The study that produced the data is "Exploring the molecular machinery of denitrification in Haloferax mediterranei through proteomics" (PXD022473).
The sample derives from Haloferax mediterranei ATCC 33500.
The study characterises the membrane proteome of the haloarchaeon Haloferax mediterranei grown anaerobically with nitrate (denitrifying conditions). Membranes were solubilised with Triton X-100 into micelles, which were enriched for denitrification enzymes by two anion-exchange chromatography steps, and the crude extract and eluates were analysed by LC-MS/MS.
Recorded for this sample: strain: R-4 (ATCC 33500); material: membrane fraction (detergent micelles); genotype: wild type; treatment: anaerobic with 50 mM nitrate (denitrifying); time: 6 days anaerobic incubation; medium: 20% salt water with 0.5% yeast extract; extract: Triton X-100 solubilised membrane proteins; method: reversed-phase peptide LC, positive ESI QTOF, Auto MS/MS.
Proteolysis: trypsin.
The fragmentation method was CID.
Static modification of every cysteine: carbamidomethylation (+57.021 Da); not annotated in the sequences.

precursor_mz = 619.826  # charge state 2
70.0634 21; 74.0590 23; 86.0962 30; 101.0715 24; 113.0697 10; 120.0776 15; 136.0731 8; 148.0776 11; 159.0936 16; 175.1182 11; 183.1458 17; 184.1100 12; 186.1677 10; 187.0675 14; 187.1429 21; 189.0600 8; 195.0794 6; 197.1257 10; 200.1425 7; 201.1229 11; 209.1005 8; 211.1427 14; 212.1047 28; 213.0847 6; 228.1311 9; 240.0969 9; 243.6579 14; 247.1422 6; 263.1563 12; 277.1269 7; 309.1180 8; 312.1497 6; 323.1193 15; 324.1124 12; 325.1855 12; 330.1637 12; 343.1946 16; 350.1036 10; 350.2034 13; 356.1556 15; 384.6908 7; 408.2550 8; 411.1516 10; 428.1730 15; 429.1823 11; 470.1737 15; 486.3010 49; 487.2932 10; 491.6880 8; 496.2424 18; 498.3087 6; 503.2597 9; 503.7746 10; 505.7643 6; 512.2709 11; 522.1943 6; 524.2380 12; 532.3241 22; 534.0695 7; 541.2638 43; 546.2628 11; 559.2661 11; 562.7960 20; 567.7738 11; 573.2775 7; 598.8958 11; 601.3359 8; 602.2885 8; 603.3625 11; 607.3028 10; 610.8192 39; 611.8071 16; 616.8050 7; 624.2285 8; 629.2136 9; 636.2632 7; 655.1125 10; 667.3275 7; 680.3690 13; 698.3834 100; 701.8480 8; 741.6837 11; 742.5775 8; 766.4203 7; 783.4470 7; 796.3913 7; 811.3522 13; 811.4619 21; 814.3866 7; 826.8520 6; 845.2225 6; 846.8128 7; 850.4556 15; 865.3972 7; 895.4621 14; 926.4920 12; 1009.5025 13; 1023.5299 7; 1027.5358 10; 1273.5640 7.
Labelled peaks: 70.0634: imm(P); 74.0590: imm(T); 86.0962: imm(L/I); 175.1182: y1; 184.1100: a2; 195.0794: b2-NH3; 212.1047: b2; 330.1637: int. TDI; 411.1516: b4-NH3; 428.1730: b4; 486.3010: y4; 505.7643: y9-NH3++; 524.2380: b5-NH3; 541.2638: b5; 562.7960: y10++; 601.3359: y5; 610.8192: prec-H2O++; 680.3690: y6-H2O; 698.3834: y6; 811.4619: y7; 926.4920: y8; 1027.5358: y9
Leading candidate: NPTDIPDPITR [very high, 99%]
Formula: C53H87N15O19; Matched intensity: 38%; Bond coverage: 8 of 10; Protein's organism: Haloferax mediterranei; Observed mass: 1237.637 Da; Termini: one end was not made by the enzyme; Residues the ladder does not order: P8-T10